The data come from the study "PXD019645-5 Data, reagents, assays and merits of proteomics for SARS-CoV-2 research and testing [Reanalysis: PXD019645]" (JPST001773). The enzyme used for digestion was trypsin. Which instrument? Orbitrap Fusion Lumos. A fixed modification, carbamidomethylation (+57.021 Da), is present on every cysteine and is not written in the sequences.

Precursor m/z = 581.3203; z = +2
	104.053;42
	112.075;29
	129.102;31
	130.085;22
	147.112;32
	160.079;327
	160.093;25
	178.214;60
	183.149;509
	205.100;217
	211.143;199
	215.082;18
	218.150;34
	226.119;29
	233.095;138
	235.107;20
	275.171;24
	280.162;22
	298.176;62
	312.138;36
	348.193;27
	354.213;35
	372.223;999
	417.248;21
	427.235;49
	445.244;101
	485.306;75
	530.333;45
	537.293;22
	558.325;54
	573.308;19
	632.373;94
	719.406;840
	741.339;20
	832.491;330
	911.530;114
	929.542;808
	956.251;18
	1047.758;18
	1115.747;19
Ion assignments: {"147.112": "y1", "218.150": "y2", "275.171": "y3", "372.223": "y4", "485.306": "y5", "632.373": "y6", "719.406": "y7", "832.491": "y8", "929.542": "y9", "233.095": "b2", "129.102": "y1-H2O", "130.085": "y1-NH3", "354.213": "y4-H2O", "911.530": "y9-H2O", "215.082": "b2-H2O", "312.138": "b3-H2O", "205.100": "a2", "183.149": "int(PL-CO)", "211.143": "int(PL)", "226.119": "int(PGA)", "235.107": "int(SF)", "280.162": "int(PLS-H2O)", "298.176": "int(PLS)", "348.193": "int(LSF)", "445.244": "int(PLSF)", "558.325": "int(PLSFI)", "104.053": "imm M"}
Peptide call: MTPLSFIPGAK 99%
Modified residues: none | Molecular formula: C54H88N12O14S | Matched intensity: 88% | Bond coverage: 9 of 10 | Order not fixed by the main ion series: M1-T2